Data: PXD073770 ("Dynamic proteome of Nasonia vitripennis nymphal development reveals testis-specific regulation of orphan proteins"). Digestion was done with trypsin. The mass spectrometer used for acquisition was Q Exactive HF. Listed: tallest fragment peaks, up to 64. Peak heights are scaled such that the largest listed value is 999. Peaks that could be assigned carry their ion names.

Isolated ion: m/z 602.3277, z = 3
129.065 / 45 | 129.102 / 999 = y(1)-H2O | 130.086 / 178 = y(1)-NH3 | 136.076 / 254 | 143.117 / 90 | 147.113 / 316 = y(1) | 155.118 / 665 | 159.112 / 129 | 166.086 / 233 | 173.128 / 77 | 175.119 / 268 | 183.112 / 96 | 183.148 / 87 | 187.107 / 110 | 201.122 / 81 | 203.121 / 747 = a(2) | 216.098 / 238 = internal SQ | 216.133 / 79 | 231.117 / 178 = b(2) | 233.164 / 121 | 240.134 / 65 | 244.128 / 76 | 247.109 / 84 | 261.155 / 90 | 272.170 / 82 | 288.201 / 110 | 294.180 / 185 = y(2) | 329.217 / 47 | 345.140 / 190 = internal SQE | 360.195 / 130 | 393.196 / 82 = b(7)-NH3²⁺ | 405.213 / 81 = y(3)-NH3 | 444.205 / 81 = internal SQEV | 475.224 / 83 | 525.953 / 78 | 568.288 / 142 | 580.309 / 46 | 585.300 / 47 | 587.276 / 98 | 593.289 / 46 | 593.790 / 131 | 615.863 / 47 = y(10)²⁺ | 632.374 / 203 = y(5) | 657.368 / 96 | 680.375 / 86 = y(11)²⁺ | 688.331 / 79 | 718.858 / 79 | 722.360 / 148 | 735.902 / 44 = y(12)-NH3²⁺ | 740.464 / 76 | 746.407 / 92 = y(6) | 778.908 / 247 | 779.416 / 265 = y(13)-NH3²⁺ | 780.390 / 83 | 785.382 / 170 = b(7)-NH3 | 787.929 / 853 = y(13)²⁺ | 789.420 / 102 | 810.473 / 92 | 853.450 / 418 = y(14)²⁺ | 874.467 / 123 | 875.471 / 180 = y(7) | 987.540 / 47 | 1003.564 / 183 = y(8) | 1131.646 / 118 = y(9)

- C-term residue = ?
  Lysine, K.

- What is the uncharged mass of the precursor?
  1803.961 Da, where the mass equals 3 times (m/z − 1.00728).

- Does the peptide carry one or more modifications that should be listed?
  No.

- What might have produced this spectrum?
  VMSQEVKKENPLQFK
Probability correct: 99%
Alternative assignments: none in contention